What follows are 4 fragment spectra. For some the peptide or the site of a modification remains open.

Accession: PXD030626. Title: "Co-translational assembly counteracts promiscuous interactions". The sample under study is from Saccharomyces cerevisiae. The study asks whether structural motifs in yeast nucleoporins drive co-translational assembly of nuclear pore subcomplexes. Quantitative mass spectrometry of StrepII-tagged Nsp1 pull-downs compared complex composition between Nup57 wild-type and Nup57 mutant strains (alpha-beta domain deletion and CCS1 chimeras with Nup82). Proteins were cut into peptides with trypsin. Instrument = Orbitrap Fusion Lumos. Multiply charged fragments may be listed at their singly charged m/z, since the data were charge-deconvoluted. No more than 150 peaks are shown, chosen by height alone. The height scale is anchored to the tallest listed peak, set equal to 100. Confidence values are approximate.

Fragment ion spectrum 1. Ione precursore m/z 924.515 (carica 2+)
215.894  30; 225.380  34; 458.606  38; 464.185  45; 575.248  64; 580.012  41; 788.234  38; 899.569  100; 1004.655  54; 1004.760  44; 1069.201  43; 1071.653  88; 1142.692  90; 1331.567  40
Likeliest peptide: AGKFSNTLSNLLPSISAK [0.60]
Peak assignments: 1142.69 y11

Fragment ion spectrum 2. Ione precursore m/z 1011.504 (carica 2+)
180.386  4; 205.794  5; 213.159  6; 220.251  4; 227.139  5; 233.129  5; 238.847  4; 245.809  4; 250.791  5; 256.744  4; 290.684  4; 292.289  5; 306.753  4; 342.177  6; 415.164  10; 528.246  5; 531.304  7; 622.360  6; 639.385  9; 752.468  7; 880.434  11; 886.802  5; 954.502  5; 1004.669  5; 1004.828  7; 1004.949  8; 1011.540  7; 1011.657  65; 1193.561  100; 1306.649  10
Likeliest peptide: LVAPSM[Oxidation]TIPTDFSDIWGR [0.90]
Elemental formula: C91H140N22O28S
Monoisotopic mass: 2020.9928 Da
Cleavages seen: 5 of 17
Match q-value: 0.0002
Peak assignments: 213.16 b2, 531.30 y4, 880.43 y7, 1193.56 y10, 1306.65 y11

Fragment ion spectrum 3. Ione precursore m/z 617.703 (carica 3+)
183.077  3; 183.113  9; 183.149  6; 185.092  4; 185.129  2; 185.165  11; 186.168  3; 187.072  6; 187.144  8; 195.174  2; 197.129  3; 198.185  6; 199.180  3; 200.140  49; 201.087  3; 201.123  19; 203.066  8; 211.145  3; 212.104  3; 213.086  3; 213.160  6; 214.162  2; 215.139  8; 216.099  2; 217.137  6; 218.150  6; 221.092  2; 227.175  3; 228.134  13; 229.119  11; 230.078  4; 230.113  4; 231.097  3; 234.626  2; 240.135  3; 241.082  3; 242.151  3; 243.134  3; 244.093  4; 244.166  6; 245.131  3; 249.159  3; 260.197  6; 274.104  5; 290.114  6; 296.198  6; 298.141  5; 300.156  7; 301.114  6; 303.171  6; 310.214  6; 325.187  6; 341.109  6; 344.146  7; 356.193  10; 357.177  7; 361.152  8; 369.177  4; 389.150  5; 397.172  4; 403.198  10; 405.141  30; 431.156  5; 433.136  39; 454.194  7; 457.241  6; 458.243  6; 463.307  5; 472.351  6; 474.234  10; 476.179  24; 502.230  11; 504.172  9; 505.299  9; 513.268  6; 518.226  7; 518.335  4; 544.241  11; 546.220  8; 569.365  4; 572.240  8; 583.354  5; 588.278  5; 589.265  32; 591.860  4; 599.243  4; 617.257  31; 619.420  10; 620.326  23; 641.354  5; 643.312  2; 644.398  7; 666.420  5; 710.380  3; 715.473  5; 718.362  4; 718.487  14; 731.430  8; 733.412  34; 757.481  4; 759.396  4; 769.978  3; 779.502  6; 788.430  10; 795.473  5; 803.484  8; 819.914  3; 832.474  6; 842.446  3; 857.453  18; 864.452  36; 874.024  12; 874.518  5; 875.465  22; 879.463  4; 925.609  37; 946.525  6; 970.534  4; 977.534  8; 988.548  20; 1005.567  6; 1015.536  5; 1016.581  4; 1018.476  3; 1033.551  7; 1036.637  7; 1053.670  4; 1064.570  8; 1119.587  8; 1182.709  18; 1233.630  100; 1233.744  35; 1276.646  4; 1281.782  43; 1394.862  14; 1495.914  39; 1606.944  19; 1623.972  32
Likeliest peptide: NLQTIVEQPIKDVLLK [0.99]
Elemental formula: C84H147N21O25
Monoisotopic mass: 1850.0877 Da
Cleavages seen: 11 of 15
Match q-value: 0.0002
Peak assignments: 187.14 y3(2+), 200.14 a2, 228.13 b2, 260.20 y2, 356.19 b3, 357.18 int VEQ, 457.24 b4, 463.31 y8(2+), 472.35 y4, 518.34 y9-18(2+), 569.37 y5-18, 591.86 y10(2+), 666.42 int PIKDVL, 715.47 y6, 803.48 y14-18(2+), 925.61 y8, 1036.64 y9-17, 1053.67 y9, 1182.71 y10, 1281.78 y11, 1394.86 y12, 1495.91 y13, 1606.94 y14-17, 1623.97 y14

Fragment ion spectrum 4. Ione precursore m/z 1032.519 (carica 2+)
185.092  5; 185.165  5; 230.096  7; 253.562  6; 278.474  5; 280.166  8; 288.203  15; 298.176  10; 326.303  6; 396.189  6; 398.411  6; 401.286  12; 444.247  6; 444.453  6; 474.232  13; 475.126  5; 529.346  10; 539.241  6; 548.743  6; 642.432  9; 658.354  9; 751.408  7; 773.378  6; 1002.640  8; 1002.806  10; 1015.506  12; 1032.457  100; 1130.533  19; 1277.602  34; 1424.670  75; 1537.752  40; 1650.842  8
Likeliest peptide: SAAPSIIFFDEIDALSPDR [0.99]
Elemental formula: C93H142N22O31
Monoisotopic mass: 2063.0211 Da
Cleavages seen: 9 of 18
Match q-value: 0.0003
Peak assignments: 185.09 int PS, 280.17 int PSI-18, 298.18 int PSI, 396.19 b5-18, 474.23 y4, 658.35 y6, 773.38 y7, 1015.51 y9, 1130.53 y10, 1277.60 y11, 1424.67 y12, 1537.75 y13, 1650.84 y14